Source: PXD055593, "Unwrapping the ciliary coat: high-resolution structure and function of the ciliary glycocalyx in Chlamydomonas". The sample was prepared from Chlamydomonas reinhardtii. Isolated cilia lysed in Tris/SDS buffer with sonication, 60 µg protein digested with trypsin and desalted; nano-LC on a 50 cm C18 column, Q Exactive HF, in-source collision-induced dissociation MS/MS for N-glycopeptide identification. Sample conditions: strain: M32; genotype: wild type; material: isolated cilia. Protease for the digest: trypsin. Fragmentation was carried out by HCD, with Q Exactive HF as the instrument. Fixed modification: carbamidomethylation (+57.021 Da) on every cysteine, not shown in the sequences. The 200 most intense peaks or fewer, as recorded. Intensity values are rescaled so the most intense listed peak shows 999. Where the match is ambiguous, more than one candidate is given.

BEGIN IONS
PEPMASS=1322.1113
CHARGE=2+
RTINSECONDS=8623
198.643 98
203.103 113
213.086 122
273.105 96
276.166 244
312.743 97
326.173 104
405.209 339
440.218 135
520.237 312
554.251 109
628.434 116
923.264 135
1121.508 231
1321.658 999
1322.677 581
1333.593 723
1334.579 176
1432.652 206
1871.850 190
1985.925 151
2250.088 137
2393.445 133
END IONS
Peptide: GLETEGAGGPGGVEVPDLELMDDETR (prob. 90%)
Modifications: none
Molecular formula: C109H175N29O45S
Monoisotopic mass: 2642.2018 Da
Bonds covered: 8 of 25
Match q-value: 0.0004
Protein match: Uncharacterized protein (CHLRE_16g680342v5, A0A2K3CVY4)
Location: 366-391
Species: Chlamydomonas reinhardtii
Explained peaks: 213.086 is internal PD, 276.166 is y2, 326.173 is internal EVP, 405.209 is y3, 520.237 is y4, 1121.508 is y9, 1333.593 is y11, 1432.652 is y12, 1871.850 is y17, 1985.925 is y19